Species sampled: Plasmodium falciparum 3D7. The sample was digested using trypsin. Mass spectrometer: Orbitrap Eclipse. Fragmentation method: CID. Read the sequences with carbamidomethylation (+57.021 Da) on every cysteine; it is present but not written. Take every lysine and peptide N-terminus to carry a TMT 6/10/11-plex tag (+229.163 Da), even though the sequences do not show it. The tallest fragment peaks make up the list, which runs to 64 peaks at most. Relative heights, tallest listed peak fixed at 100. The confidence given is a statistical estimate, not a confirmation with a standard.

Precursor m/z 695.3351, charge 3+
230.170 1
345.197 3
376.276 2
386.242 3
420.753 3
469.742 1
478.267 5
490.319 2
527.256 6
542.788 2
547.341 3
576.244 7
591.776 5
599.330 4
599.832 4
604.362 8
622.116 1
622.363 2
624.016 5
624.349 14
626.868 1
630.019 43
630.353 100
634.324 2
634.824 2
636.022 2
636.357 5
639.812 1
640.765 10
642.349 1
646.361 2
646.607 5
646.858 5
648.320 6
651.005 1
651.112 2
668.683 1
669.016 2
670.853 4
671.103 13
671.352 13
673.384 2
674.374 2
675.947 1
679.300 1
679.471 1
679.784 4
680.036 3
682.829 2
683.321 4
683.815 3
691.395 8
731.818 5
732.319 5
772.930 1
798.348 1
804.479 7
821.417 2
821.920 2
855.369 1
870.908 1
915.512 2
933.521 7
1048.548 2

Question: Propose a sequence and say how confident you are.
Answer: DKS[+79.9663]S[+79.9663]DEISGGNK - 99%

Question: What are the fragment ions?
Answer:
- 376.276: y1
- 490.319: y2
- 547.341: y3
- 604.362: y4
- 691.395: y5
- 804.479: y6
- 933.521: y7
- 1048.548: y8
- 345.197: b1
- 576.244: b5^2+
- 640.765: b6^2+
- 673.384: y5-H2O
- 674.374: y5-NH3
- 915.512: y7-H2O
- 821.417: y11-H3PO4^2+
- 386.242: b3-H3PO4^2+
- 469.742: b4-H3PO4^2+
- 527.256: b5-H3PO4^2+
- 591.776: b6-H3PO4^2+
- 648.320: b7-H3PO4^2+
- 731.818: b8-H2O^2+
- 230.170: whole tag
- 732.319: b8-H2O^2+ isotope
- 821.920: y11-H3PO4^2+ isotope